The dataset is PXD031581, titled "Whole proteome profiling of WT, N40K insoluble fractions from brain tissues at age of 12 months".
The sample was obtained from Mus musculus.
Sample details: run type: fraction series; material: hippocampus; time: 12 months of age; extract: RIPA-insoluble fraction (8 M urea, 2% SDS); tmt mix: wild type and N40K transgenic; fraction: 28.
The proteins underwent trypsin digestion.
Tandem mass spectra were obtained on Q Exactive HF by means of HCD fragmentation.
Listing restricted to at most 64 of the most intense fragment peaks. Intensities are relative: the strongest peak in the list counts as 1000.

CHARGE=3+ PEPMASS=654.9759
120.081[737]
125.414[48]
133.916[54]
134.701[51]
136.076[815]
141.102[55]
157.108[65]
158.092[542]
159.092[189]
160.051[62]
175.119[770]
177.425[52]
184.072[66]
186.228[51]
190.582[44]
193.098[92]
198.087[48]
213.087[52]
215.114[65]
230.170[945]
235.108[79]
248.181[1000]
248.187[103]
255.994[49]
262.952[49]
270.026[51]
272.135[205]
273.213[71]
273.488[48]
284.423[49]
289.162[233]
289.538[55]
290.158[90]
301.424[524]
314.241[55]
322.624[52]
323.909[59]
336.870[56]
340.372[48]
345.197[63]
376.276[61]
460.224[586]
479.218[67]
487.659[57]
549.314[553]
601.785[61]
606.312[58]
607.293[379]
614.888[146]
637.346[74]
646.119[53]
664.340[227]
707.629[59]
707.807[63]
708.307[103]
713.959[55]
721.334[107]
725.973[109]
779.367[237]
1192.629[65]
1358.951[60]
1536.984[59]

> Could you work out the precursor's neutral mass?
With 1.00728 as the proton mass, (m/z − 1.00728) × 3 = 1961.906 Da.

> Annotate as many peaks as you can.
y(1) (175.12) | y(3) (289.16) | y(5) (549.31) | y(6) (664.34) | y(7) (779.37) | b(1) (345.20) | b(2) (460.22) | b(3) (607.29) | b(4) (721.33) | b(10)++ (707.81) | y(1)-H2O (157.11) | y(1)-NH3 (158.09) | y(2)-NH3 (215.11) | y(3)-NH3 (272.14) | imm F (120.08) | imm Y (136.08) | whole tag (230.17) | b(10)++ isotope (708.31)

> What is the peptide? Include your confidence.
(+229.16)-DDFNSGYRDDFLGGR
Match confidence: almost certain, 99%

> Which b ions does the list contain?
b1, b2, b3, b4 and b10.

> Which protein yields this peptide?
Eukaryotic translation initiation factor 4H (Eif4h, Q9WUK2), residues 152 to 166.